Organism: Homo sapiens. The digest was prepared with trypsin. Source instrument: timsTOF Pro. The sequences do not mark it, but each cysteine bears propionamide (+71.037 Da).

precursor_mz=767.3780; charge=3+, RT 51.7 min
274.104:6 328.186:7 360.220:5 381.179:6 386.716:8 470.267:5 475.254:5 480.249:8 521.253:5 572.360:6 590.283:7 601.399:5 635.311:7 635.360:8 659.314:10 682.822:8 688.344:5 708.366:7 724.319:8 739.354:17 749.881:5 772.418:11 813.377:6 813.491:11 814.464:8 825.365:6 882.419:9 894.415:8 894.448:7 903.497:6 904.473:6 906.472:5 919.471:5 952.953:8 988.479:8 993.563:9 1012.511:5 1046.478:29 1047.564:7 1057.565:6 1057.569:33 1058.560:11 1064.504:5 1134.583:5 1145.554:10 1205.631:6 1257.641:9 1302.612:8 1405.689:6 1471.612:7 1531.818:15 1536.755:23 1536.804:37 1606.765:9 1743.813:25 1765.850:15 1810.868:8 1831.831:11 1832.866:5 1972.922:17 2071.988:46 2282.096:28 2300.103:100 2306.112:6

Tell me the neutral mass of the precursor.
2299.112 Da, i.e. (m/z − 1.00728) × 3.

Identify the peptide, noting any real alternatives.
EVVAASHELGQDYEHVTM[+15.9949]LR, probability 99%

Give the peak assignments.
| m/z | ion |
|---|---|
| 635.360 | y5 |
| 772.418 | y6 +H |
| 386.716 | y6 2+ |
| 1064.504 | y8 +YE |
| 590.283 | y9 2+ +D |
| 682.822 | y11 2+ +GQ |
| 739.354 | y12 2+ +L |
| 1606.765 | y13 +E |
| 1743.813 | y14 +H |
| 1972.922 | y17 +AAS |
| 2071.988 | y18 +V |
| 328.186 | b3 +EVV |
| 470.267 | b5 +AA |
| 2300.103 | prec |

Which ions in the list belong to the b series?
b3 and b5.

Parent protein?
Spectrin beta chain, non-erythrocytic 2 (SPTBN2, O15020), residues 1714 to 1733.

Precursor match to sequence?
The deviation from the calculated m/z of 767.3707 is +9.5 ppm.

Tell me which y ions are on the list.
y5, y6, y8, y9, y11, y12, y13, y14, y17 and y18.